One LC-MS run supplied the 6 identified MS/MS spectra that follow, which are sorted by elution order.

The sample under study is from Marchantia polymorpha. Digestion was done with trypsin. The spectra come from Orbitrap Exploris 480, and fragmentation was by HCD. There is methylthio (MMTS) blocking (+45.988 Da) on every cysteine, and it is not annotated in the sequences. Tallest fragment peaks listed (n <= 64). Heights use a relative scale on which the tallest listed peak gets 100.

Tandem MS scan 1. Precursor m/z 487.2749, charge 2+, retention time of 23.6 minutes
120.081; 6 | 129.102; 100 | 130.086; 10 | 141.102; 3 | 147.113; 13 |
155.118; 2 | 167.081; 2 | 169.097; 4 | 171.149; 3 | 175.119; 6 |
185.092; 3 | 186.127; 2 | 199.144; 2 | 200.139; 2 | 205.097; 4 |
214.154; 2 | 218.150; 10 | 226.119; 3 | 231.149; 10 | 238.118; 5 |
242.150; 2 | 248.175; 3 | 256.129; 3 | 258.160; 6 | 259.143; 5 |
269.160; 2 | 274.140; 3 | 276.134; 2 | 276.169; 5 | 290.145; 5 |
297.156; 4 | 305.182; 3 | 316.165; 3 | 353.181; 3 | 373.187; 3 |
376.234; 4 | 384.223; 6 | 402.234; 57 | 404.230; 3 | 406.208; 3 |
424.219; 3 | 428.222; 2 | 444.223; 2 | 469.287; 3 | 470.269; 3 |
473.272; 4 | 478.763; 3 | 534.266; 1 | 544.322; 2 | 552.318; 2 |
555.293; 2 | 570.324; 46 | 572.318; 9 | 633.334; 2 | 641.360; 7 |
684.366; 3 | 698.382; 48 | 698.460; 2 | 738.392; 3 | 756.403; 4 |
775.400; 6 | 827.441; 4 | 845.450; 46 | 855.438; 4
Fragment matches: y1 +K at 147.113; y2 +A at 218.150; y3 +S at 305.182; y4 +P at 402.234; y5 +A at 473.272; y6 +P at 570.324; y7 +A at 641.360; y8 +G at 698.382; y9 +F at 845.450; b2 +KF at 276.169; b4 +GA at 404.230; b6 +PA at 572.318; b8 +PS at 756.403; b9 +A at 827.441; y1-H2O at 129.102; y1-NH3 at 130.086; y2-H2O at 200.139; y4-H2O at 384.223; y6-H2O at 552.318; b2-H2O at 258.160; b2-NH3 at 259.143; b3-NH3 at 316.165; b6-NH3 at 555.293; b8-H2O at 738.392; a2 at 248.175; a4 at 376.234; a6 at 544.322; p-NH3++ at 478.763; internal-AP-CO at 141.102; internal-PS-H2O at 167.081; internal-AP at 169.097; internal-PS at 185.092; internal-FG at 205.097; internal-GAP at 226.119; internal-APS-H2O at 238.118; internal-APS at 256.129; internal-FGA at 276.134; internal-GAPA at 297.156; internal-PAPS at 353.181; internal-FGAP at 373.187; internal-PAPSA at 424.219; immonium F at 120.081
Interpretation: KFGAPAPSAK (very high)
Mods: none | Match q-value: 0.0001 | From protein: glutamate--tRNA ligase (AXG93_3217s1490, A0A176VXX8) | Measured neutral mass: 972.535 Da

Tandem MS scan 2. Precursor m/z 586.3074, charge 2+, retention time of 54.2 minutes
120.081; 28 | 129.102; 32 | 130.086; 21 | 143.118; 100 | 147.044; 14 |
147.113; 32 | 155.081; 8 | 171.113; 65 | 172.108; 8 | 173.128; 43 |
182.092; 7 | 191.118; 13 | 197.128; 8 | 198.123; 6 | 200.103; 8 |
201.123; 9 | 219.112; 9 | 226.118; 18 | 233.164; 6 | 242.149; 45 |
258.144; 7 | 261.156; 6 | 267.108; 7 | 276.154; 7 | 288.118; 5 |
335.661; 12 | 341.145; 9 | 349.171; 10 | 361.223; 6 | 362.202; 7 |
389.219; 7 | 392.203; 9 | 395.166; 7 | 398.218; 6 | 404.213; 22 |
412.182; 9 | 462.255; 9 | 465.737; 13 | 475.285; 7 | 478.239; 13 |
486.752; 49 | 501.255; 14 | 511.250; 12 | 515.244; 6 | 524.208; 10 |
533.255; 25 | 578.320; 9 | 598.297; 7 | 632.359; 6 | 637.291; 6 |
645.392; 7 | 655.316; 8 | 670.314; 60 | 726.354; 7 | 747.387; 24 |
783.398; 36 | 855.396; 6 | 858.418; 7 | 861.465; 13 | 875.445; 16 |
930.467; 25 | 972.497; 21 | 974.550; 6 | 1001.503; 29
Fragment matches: y1 +K at 147.113; y2 +E at 276.154; y4 +GA at 404.213; y5 +E at 533.255; y6 +H at 670.314; y6++ at 335.661; y7 +L at 783.398; y7++ at 392.203; y8 +F at 930.467; y8++ at 465.737; y9 +A at 1001.503; y9++ at 501.255; b2 +GL at 171.113; b3 +A at 242.149; b4 +F at 389.219; y1-H2O at 129.102; y1-NH3 at 130.086; y2-H2O at 258.144; y5-H2O at 515.244; a2 at 143.118; a4 at 361.223; internal-AF-CO at 191.118; internal-AF at 219.112; internal-HE at 267.108; internal-HEGA at 395.166; internal-FLH at 398.218; immonium F at 120.081
Interpretation: GLAFLHEGAEK (very high)
Mods: none | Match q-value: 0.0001 | From protein: non-specific serine/threonine protein kinase (AXG93_1962s1450, A0A176WDH3) | Measured neutral mass: 1170.600 Da

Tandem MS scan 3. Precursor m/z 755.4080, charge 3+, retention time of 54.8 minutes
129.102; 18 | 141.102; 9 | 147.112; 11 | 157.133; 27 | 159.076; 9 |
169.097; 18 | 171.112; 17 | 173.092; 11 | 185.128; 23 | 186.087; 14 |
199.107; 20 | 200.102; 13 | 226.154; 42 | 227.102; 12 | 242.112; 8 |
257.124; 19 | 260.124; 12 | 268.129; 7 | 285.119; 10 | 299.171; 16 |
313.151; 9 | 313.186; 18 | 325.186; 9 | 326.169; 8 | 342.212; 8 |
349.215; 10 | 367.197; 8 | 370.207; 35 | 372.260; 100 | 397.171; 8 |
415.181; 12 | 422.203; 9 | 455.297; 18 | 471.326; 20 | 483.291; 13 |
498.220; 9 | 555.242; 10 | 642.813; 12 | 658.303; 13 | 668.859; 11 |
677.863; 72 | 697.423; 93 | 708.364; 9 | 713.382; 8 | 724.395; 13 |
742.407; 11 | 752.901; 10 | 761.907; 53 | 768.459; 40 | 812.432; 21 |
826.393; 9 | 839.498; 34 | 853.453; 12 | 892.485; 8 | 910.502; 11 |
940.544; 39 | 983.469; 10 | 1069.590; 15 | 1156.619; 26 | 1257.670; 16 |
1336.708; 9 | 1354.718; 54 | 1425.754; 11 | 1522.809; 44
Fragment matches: y1 +K at 147.112; y3 +PK at 372.260; y4 +V at 471.326; y6 +PE at 697.423; y6++ at 349.215; y7 +A at 768.459; y8 +A at 839.498; y9 +T at 940.544; y10 +E at 1069.590; y11 +S at 1156.619; y12 +T at 1257.670; y13 +P at 1354.718; y13++ at 677.863; y14 +A at 1425.754; y14++ at 713.382; y15 +P at 1522.809; y15++ at 761.907; y16++ +T at 812.432; b2 +LA at 185.128; b3 +Q at 313.186; b4 +G at 370.207; b5 +I at 483.291; b8 +SAT at 742.407; b10 +PA at 910.502; y1-H2O at 129.102; y13-H2O at 1336.708; y13-H2O++ at 668.859; y15-H2O++ at 752.901; b8-H2O at 724.395; b10-H2O at 892.485; a2 at 157.133; a4 at 342.212; a5 at 455.297; internal-PA-CO at 141.102; internal-SA at 159.076; internal-PA at 169.097; internal-GI at 171.112; internal-AT at 173.092; internal-QG at 186.087; internal-TP at 199.107; internal-AQ at 200.102; internal-PK at 226.154; internal-PE at 227.102; internal-SAT-H2O at 242.112; internal-AQG at 257.124; internal-SAT at 260.124; internal-QGI at 299.171; internal-PEV at 326.169; internal-TPAP at 367.197; internal-PTSE at 415.181
Interpretation: LAQGISATPAPTSETAAPEVPKK (very high)
Mods: none | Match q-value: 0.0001 | From protein: Ribosomal protein L19 (AXG93_1062s1260, A0A176W4P0) | Measured neutral mass: 2263.202 Da

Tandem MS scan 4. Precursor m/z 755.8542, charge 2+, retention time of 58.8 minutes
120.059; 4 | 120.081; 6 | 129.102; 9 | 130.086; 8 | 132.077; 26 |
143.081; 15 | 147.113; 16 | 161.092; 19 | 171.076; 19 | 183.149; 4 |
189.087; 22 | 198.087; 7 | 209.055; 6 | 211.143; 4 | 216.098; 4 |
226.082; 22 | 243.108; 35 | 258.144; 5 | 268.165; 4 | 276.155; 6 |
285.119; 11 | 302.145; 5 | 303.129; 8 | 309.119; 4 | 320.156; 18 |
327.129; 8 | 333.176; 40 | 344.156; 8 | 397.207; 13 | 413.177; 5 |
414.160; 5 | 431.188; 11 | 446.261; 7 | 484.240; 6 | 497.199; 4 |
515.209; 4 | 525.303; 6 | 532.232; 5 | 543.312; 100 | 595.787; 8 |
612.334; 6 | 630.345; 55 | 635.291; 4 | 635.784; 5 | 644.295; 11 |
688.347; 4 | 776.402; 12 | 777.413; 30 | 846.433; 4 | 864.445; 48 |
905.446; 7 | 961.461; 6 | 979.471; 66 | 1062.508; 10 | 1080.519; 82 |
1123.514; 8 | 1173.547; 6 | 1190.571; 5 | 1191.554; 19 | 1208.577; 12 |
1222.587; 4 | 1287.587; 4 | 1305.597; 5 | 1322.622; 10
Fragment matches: y1 +K at 147.113; y2 +E at 276.155; y3 +G at 333.176; y4 +L at 446.261; y5 +P at 543.312; y6 +S at 630.345; y7 +F at 777.413; y8 +S at 864.445; y9 +D at 979.471; y10 +T at 1080.519; y11 +Q at 1208.577; y12 +N at 1322.622; b2 +ST at 189.087; b3 +N at 303.129; b4 +Q at 431.188; b5 +T at 532.232; y1-H2O at 129.102; y1-NH3 at 130.086; y2-H2O at 258.144; y5-H2O at 525.303; y6-H2O at 612.334; y8-H2O at 846.433; y9-H2O at 961.461; y10-H2O at 1062.508; y11-H2O at 1190.571; y11-NH3 at 1191.554; y11-H2O++ at 595.787; y12-NH3 at 1305.597; b2-H2O at 171.076; b3-H2O at 285.119; b4-H2O at 413.177; b4-NH3 at 414.160; b5-NH3 at 515.209; a2 at 161.092; internal-PL-CO at 183.149; internal-TN-H2O at 198.087; internal-PL at 211.143; internal-TN at 216.098; internal-NQ at 243.108; internal-PLG at 268.165; internal-TNQ at 344.156; internal-PLGE at 397.207; immonium F at 120.081
Interpretation: STNQTDSFSPLGEK (very high)
Mods: none | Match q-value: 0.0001 | Measured neutral mass: 1509.694 Da

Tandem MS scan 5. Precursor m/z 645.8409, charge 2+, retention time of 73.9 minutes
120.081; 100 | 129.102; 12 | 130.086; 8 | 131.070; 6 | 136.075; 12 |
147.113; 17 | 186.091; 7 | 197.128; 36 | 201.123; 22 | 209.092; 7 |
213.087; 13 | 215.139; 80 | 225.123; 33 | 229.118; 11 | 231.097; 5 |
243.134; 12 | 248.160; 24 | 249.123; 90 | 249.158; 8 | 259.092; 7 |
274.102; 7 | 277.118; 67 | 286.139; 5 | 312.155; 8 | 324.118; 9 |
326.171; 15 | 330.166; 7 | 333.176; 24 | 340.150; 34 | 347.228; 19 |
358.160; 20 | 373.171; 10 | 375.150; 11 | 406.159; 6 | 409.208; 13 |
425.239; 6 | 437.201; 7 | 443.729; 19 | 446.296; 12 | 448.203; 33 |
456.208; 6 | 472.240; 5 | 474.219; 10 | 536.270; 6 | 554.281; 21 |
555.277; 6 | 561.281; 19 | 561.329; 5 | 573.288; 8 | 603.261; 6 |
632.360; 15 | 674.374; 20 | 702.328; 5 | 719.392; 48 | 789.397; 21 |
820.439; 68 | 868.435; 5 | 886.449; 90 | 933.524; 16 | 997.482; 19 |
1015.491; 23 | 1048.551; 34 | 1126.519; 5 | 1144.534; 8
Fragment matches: y1 +K at 147.113; y2 +T at 248.160; y3 +V at 347.228; y4 +V at 446.296; y5 +D at 561.329; y6 +A at 632.360; y7 +S at 719.392; y8 +T at 820.439; y9 +L at 933.524; y10 +D at 1048.551; b2 +EL at 243.134; b3 +D at 358.160; y1-H2O at 129.102; y1-NH3 at 130.086; b2-H2O at 225.123; b3-H2O at 340.150; b5-H2O at 554.281; a2 at 215.139; a3 at 330.166; internal-SAD at 274.102; internal-ADV at 286.139; internal-SADV at 373.171; internal-TSAD at 375.150
Interpretation: ELDLTSADVVTK (very high)
Mods: none | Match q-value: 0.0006 | From protein: ERBB-3 BINDING PROTEIN 1 (AXG93_1774s1310, A0A176W361) | Measured neutral mass: 1289.667 Da

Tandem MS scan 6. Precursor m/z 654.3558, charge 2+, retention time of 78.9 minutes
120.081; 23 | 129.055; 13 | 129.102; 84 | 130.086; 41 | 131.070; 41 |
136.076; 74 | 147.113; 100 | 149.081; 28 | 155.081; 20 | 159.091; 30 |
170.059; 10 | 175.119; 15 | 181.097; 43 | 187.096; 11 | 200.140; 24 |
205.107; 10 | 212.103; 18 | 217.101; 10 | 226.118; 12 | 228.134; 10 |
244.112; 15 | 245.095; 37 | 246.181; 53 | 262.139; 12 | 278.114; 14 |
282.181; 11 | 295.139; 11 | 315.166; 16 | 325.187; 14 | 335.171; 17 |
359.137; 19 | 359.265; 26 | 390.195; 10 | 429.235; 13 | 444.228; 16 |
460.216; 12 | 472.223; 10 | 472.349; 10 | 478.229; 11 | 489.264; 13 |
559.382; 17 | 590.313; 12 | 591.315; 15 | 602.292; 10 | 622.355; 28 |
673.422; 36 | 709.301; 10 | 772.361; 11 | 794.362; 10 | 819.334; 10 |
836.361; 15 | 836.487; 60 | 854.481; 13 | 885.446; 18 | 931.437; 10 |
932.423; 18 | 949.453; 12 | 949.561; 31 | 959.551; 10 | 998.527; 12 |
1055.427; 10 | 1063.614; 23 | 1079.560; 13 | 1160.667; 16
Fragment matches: y1 +K at 147.113; y2 +V at 246.181; y3 +I at 359.265; y4 +L at 472.349; y5 +S at 559.382; y6 +N at 673.422; y7 +Y at 836.487; y9 +NI at 1063.614; y10 +P at 1160.667; b2 +M[Oxidation]P at 245.095; b3 +N at 359.137; b4 +I at 472.223; b7 +YNS at 836.361; b8 +L at 949.453; y1-H2O at 129.102; y1-NH3 at 130.086; b2-CH4SO at 181.097; b3-CH4SO at 295.139; b7-CH4SO at 772.361; b7-NH3 at 819.334; b8-CH4SO at 885.446; b8-H2O at 931.437; b8-NH3 at 932.423; b9-CH4SO at 998.527; a2 at 217.101; a4 at 444.228; p-CH4SO++ at 622.355; internal-NI-CO at 200.140; internal-PN at 212.103; internal-NI at 228.134; internal-YN at 278.114; internal-NSL at 315.166; internal-PNI at 325.187; internal-IYNS at 478.229; internal-PNIYN at 602.292; immonium Y at 136.076
Interpretation: M[Oxidation]PNIYNSLIVK (very high)
Mods: oxidation on M1 | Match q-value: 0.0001 | From protein: ATP synthase subunit beta, chloroplastic (atpB, P06284) | Measured neutral mass: 1306.697 Da